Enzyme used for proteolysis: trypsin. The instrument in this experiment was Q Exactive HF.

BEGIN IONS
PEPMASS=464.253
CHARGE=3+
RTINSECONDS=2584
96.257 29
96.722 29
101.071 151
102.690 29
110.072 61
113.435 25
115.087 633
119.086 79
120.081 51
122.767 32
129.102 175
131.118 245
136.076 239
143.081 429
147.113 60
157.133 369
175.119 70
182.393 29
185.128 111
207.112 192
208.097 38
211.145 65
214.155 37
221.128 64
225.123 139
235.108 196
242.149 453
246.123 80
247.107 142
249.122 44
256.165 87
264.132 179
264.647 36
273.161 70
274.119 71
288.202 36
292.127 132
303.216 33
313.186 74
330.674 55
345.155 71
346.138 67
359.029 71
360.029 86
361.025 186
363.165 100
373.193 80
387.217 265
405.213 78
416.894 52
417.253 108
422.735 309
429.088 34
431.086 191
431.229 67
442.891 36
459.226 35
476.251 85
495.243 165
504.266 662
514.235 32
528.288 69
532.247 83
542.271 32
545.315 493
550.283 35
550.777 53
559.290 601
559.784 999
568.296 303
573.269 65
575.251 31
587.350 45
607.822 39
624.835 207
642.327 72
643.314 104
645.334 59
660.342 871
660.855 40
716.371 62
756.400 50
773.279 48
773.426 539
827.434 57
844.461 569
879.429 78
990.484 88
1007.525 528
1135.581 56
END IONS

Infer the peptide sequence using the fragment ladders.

The precursor m/z of 464.253 at charge 3+ translates to a neutral mass of 1389.737 Da.

y ions: C-terminus first, starting mass water plus a proton (19.018):
y1 147.113: +128.095 = K
y2 303.216: +156.103 = R
y3 417.253: +114.037 = N
y4 545.315: +128.062 = Q
y5 660.342: +115.027 = D
y6 773.426: +113.084 = L/I
y7 844.461: +71.035 = A
y8 1007.525: +163.064 = Y
y9 1135.581: +128.056 = Q
Between the last y ion and the whole peptide (MH+): 255.16 = a gap, perhaps R + V

b fragments, read from the N-terminus, starting with one proton (1.007):
b2 143.081: +142.074 = possibly A + A
b3 256.165: +113.084 = L/I

Reading, N- to C-terminus: <142.074>LQYALDQNRK (unresolved stretches are given as masses). L stands for leucine or isoleucine, which have the same mass.

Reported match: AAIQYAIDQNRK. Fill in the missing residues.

The gap of 142.074 is AA, calculated 142.074.
The whole peptide comes to 1389.736 Da, against 1389.737 measured.

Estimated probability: 99%
Labelled peaks:
- immonium Q, 101.071
- a2, 115.087
- y1-H2O, 129.102
- immonium Y, 136.076
- b2, 143.081
- y1, 147.113
- int(AI-CO), 157.133
- int(AI), 185.128
- int(YA-CO), 207.112
- int(IQ-CO), 214.155
- int(YA), 235.108
- int(IQ), 242.149
- b3, 256.165
- int(QY-CO), 264.132
- y4-NH3++, 264.647
- y4++, 273.161
- int(QY), 292.127
- y2, 303.216
- int(AIQ), 313.186
- y5++, 330.674
- int(QYA), 363.165
- y6++, 387.217
- int(IQY), 405.213
- y10+++, 416.894
- y3, 417.253
- y7++, 422.735
- int(AIQY), 476.251
- y8++, 504.266
- int(DQNR), 514.235
- y4-NH3, 528.288
- y4, 545.315
- y9-H2O++, 559.290
- y9-NH3++, 559.784
- y9++, 568.296
- y10++, 624.835
- y5-H2O, 642.327
- y5-NH3, 643.314
- y5, 660.342
- y6-NH3, 756.400
- y6, 773.426
- y7-NH3, 827.434
- y7, 844.461
- y8, 1007.525
- y9, 1135.581